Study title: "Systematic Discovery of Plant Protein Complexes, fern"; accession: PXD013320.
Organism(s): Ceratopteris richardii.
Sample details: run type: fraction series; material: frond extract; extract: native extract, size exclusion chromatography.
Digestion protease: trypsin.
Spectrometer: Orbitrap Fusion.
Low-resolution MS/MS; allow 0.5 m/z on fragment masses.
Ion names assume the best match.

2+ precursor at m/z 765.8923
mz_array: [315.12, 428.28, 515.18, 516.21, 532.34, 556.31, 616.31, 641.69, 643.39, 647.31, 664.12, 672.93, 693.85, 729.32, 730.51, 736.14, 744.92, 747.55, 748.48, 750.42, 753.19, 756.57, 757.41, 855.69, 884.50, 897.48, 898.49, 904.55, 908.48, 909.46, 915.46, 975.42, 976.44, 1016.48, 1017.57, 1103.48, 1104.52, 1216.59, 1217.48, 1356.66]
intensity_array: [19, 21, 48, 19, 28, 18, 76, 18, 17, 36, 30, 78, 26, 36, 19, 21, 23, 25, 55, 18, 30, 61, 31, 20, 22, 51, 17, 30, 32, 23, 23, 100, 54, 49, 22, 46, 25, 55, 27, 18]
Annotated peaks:
- 315.12: b(3)
- 428.28: b(4)
- 515.18: y(4)-NH3
- 516.21: y(4)-NH3 isotope
- 532.34: y(4)
- 556.31: b(5)
- 643.39: b(6)
- 647.31: y(5)
- 672.93: y(11)++
- 756.57: parent-H2O++
- 884.50: b(8)
- 975.42: y(8)
- 976.44: y(8) isotope
- 1103.48: y(9)
- 1104.52: y(9) isotope
- 1216.59: y(10)
- 1217.48: y(10) isotope
- 1356.66: b(12)
Proposed sequence: SVQLQSQLDDLER
How sure: confident
Formula: C63H107N19O25
Calculated mass: 1529.7686 Da
Precursor mass error: +1.0 ppm
Explained intensity: 51%
Backbone bonds with an ion: 8 of 12
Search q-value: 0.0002
Protein: Purple acid phosphatase (KP509_08G052700, A0A8T2U5L2)
Position in protein: 227-239
Taxon: Ceratopteris richardii
Order not fixed by the main ion series: S1-V2, Q7-L8, D10-E12